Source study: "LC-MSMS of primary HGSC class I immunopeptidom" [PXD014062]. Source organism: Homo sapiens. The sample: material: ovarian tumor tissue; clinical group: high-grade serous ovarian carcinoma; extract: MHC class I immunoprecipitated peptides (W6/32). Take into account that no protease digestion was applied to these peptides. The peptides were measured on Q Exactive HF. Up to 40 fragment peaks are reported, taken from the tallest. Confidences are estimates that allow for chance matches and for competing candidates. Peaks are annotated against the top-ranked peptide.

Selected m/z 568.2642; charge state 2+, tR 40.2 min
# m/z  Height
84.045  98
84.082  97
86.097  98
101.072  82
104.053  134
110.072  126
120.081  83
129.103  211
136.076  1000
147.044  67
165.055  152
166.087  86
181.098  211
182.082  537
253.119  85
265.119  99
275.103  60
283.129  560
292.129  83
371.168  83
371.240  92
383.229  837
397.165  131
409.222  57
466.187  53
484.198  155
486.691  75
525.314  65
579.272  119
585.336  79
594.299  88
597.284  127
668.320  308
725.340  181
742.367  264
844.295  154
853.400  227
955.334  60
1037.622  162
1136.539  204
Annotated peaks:
- y1 +Y, 182.082
- y2 +T, 283.129
- b3 +MQH, 397.165
- b4 +S, 484.198
- b5 +L, 597.284
- b6 +A, 668.320
- b7 +G, 725.340
- b8 +Q, 853.400
- y2-18, 265.119
- b4-18, 466.187
- b5-18, 579.272
- internal-HSLA, 409.222
- Imm-Q-17, 84.045
- Imm-L/I, 86.097
- Imm-Q, 101.072
- Imm-M, 104.053
- Imm-H, 110.072
- Imm-Y, 136.076
Proposed sequence: MQHSLAGQTY - very high
Modifications: none | Formula: C48H74N14O16S | Calculated mass: 1134.5128 Da | Explained intensity: 55% | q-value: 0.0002 | Order taken from the database: M1-H3